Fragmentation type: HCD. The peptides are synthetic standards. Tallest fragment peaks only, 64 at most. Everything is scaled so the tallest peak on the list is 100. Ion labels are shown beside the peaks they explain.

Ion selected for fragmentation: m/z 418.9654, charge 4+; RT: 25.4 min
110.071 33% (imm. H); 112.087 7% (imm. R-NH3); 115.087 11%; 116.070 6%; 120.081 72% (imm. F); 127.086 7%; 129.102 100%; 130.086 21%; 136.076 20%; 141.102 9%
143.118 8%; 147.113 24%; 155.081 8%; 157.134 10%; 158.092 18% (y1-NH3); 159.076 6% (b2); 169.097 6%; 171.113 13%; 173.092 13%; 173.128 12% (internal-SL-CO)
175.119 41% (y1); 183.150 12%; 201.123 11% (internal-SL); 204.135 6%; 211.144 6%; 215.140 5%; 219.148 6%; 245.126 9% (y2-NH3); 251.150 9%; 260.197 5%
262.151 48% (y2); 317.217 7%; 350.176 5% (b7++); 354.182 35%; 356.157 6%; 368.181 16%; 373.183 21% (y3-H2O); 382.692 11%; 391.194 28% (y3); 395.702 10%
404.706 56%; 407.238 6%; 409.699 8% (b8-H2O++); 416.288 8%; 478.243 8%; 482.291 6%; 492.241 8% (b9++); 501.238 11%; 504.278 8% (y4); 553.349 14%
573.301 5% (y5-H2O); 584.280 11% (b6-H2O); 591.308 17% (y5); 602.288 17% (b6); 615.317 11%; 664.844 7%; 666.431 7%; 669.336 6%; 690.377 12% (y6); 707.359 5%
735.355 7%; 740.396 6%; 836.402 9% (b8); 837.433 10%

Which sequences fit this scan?
* TGARESPHFVSLESR - confident